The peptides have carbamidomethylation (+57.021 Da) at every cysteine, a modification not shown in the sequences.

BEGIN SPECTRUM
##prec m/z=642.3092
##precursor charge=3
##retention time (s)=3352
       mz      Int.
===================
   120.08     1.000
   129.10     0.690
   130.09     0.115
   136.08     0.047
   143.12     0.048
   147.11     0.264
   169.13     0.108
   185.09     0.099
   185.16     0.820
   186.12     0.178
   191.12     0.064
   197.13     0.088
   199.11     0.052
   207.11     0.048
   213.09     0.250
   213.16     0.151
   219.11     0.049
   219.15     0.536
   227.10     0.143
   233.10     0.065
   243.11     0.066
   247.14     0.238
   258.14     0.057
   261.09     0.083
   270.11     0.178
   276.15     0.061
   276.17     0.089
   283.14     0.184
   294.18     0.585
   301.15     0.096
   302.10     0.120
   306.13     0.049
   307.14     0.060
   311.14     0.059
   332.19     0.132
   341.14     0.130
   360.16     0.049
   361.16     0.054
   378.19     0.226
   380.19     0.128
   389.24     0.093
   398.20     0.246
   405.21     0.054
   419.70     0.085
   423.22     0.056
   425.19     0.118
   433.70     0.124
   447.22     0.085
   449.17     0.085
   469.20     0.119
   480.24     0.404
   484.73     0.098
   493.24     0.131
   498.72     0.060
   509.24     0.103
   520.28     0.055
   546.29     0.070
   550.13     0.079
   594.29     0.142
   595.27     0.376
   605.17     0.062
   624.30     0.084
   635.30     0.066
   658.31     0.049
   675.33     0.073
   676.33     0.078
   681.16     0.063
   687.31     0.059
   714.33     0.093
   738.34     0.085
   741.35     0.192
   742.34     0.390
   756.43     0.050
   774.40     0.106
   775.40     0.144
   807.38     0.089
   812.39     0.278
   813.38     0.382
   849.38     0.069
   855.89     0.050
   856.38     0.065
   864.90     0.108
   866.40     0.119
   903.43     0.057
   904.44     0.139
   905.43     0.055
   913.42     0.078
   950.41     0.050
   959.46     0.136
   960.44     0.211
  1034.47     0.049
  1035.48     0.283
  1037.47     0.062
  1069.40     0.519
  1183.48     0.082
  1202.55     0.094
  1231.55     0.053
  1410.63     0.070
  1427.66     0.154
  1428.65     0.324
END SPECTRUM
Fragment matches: y1 (147.11) | y2 (294.18) | y3 (423.22) | y4 (480.24) | y5 (595.27) | y6 (742.34) | y7 (813.38) | y8 (960.44) | y10 (1202.55) | y12 (1428.65) | y14^2 (807.38) | y15^2 (864.90) | y16^2 (913.42) | b2 (197.13) | y1-H2O (129.10) | y1-NH3 (130.09) | y2-H2O (276.17) | y3-H2O (405.21) | y12-H2O (1410.63) | y15-H2O^2 (855.89) | y15-NH3^2 (856.38) | b13-H2O (1427.66) | b13-H2O^2 (714.33) | a2 (169.13) | internal PDG (270.11) | internal DGK (301.15) | internal N[+0.9840]GE (302.10) | internal PEN (341.14) | internal PDGK (398.20) | internal FN[+0.9840]GE (449.17) | internal PENQ (469.20) | internal PDGKPE (624.30) | internal PENQFA (687.31) | imm. F (120.08)
Top candidate: VPDGKPENQFAFN[+0.9840]GEFK - 0.80; VPDGKPEN[+0.9840]QFAFNGEFK - 0.15
Protein match: Inorganic pyrophosphatase 2, mitochondrial (PPA2, Q9H2U2) | Residues: 243-259 | Protein's organism: Homo sapiens | Observed mass: 1923.906 Da

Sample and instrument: Sample origin: Homo sapiens. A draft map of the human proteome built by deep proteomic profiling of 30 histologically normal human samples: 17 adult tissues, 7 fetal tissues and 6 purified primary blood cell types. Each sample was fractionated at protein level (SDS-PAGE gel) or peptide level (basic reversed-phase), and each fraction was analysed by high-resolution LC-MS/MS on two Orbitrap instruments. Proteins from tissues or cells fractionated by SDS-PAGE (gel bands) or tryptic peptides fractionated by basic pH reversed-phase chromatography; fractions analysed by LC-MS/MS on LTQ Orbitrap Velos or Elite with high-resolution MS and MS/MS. The sample: clinical group: histologically normal; time: adult; material: B cells; extract: basic reversed-phase peptide fractionation; method: basic reversed-phase fractionation, LTQ Orbitrap Elite; fraction: 08. Proteolysis was carried out with trypsin. Fragmentation by HCD.